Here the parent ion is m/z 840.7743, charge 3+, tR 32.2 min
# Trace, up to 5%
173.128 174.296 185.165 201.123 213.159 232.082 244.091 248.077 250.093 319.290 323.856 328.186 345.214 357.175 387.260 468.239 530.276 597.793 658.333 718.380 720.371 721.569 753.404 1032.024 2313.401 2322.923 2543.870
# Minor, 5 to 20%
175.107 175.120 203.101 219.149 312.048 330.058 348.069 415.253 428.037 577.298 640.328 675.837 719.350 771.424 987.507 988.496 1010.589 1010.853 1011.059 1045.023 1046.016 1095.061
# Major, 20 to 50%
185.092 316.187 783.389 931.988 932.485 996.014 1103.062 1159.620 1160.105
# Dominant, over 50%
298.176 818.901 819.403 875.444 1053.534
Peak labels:
y1	175.120
y5	577.298
y10^2	597.793
y12^2	675.837
y13^2	719.350
y14^2	783.389
y15^2	818.901
y16^2	875.444
y17^2	931.988
y18^2	996.014
y19^2	1053.534
y20^2	1103.062
y21^2	1159.620
b2	203.101
b3	316.187
b4	415.253
b5	530.276
b6	658.333
b7	771.424
y18-17^2	987.507
y19-17^2	1045.023
b2-18	185.092
b3-18	298.176
b6-18	640.328
b7-18	753.404
a2	175.107
a4	387.260
int. LV-28	185.165
int. LV	213.159
int. DQ	244.091
int. LVD	328.186
int. DQL	357.175
y15^2 13C	819.403
y17^2 13C	932.485
Rank 1: TTLVDQLLAQSGVFRANEATTER 99%
Chemical formula: C107H178N32O38
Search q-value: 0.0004
Source protein: Large ribosomal subunit assembly factor BipA (bipA, A0A0H3C6J8)
Location: 17-39
Organism: Caulobacter vibrioides

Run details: The sample derives from Caulobacter vibrioides NA1000. Conditions of this sample: strain: NA1000; material: cells; genotype: wild type; time: exponential phase; medium: PYE; extract: SCX fraction, IMAC phosphopeptide enrichment. Protease for the digest: trypsin. The peptide ions were fragmented by HCD; the mass spectrometer was Q Exactive.